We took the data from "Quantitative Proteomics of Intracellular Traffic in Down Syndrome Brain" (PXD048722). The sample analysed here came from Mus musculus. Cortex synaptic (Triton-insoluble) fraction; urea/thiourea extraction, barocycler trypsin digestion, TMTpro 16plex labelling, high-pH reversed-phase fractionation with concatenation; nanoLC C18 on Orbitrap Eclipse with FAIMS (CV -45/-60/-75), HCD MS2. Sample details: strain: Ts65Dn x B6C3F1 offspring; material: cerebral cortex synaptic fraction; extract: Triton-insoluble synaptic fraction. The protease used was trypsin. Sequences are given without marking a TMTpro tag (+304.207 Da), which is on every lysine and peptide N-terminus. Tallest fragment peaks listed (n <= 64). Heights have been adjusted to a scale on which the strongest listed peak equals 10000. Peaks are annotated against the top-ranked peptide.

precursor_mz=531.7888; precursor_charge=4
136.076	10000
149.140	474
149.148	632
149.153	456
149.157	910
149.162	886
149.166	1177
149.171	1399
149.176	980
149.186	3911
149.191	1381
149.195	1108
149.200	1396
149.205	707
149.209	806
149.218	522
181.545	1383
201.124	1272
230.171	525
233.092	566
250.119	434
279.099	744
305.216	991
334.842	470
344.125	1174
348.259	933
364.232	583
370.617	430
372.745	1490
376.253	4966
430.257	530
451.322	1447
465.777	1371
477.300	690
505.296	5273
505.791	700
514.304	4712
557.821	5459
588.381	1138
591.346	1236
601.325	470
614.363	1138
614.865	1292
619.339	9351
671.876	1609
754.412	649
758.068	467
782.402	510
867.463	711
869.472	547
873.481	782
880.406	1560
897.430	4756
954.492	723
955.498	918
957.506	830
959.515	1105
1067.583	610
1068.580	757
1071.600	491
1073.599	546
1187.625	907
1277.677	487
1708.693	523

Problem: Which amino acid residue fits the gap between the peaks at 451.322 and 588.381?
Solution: The interval measures 137.059 and matches histidine (H), residue mass 137.059.

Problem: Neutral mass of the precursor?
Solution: The expression (m/z − 1.00728) × 4 evaluates to 2123.126 Da.

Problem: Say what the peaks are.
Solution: 136.076 is immonium Y, 201.124 is internal IS, 279.099 is internal YD, 305.216 is whole tag, 348.259 is a1, 364.232 is y3-NH3++, 372.745 is y3++, 376.253 is b1, 430.257 is y4++, 451.322 is y1, 465.777 is y5++, 477.300 is a2, 505.296 is b2, 505.791 is y6-NH3++, 514.304 is y6++, 557.821 is y7++, 588.381 is y2, 591.346 is a3, 601.325 is b3-H2O, 614.363 is y8++, 614.865 is y8++ isotope, 619.339 is b3, 671.876 is y9++, 754.412 is a4, 782.402 is b4, 880.406 is b5-NH3, 897.430 is b5

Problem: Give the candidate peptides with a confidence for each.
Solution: AENYDISPADRHK
Assignment confidence: near certain

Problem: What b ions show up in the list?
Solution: b1, b2, b3, b4 and b5.

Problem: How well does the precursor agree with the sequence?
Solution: The calculated m/z is 531.7887, so the error is +0.2 ppm.